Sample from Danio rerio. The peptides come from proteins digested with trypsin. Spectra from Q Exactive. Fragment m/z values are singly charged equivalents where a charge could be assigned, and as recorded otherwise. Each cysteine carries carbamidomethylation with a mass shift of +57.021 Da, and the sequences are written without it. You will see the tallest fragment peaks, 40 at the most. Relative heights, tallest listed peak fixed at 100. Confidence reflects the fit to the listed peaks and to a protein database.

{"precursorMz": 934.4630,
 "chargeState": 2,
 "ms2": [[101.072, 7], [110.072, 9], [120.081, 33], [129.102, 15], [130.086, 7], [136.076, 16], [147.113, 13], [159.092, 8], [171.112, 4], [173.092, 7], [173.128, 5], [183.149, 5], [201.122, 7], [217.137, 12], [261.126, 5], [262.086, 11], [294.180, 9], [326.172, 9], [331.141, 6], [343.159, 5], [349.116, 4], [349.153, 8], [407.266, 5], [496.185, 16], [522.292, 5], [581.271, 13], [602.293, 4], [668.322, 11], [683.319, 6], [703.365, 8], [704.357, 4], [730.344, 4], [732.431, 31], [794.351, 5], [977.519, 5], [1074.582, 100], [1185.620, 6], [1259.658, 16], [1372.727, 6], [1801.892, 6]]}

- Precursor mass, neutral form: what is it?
  1866.911 Da, found by subtracting 1.00728 from the m/z and multiplying the difference by 2.

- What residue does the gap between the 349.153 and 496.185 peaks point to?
  A gap of 147.032 fits methionine (M) with oxidation, residue mass 147.035.

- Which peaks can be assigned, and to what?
  147.11  y1
294.18  y2
407.27  y3
522.29  y4
732.43  y6
977.52  y9
1074.58  y10
1259.66  y12
1372.73  y13
349.15  b3
496.19  b4
794.35  b7
129.10  y1-H2O
130.09  y1-NH3
1185.62  y11-NH3
331.14  b3-H2O
602.29  b6-CH4SO
171.11  internal LG
261.13  internal M[+15.9949]L
262.09  internal NM[+15.9949]
326.17  internal PLD
343.16  internal PGST
349.12  internal SNM[+15.9949]
101.07  imm. Q
120.08  imm. F

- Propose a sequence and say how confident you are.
  - FSNM[+15.9949]LGQPGSTPLDLFK (almost certain)

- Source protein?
  Pre-mRNA-processing factor 40 homolog A (prpf40a, Q7ZUE4), residues 540 to 556.

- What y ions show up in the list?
  y1, y2, y3, y4, y6, y9, y10, y12 and y13.

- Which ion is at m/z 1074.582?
  Assignment for m/z 1074.582: y10, i.e. the last 10 residues (PGSTPLDLFK), charge 1+.